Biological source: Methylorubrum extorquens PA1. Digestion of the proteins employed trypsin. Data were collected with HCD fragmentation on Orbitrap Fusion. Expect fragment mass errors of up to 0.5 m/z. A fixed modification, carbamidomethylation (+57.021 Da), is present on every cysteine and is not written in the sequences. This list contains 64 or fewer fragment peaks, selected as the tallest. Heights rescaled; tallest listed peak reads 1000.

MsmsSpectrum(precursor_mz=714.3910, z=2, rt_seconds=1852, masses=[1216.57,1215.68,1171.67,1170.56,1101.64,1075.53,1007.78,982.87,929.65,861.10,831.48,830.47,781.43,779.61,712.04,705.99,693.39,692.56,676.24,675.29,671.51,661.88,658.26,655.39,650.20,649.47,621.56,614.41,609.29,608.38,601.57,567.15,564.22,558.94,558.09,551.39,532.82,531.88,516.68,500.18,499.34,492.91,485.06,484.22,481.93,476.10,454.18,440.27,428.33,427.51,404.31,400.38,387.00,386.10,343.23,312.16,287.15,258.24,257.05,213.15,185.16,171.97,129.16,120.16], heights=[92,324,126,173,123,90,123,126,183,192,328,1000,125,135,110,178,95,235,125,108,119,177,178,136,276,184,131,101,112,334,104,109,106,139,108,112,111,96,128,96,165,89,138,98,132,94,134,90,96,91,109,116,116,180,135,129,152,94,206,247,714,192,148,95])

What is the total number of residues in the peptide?
The peptide is 13 residues long.

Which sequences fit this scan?
IVNGDVPESLKEK
Assignment confidence: 0.99

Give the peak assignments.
[(129.16, "y_1-H2O"), (185.16, "a_2"), (213.15, "b_2"), (404.31, "y_3"), (499.34, "b_5"), (551.39, "y_10++"), (608.38, "y_11++"), (830.47, "y_7"), (831.48, "y_7 iso1"), (929.65, "y_8"), (1101.64, "y_10"), (1215.68, "y_11"), (1216.57, "y_11 iso1")]

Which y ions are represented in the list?
y3, y7, y8, y10 and y11.

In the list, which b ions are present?
b2 and b5.

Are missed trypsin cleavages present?
The number of missed sites is 1: after K11.

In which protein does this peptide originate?
Chaperone protein ClpB (clpB, B7L2I0), residues 224 to 236.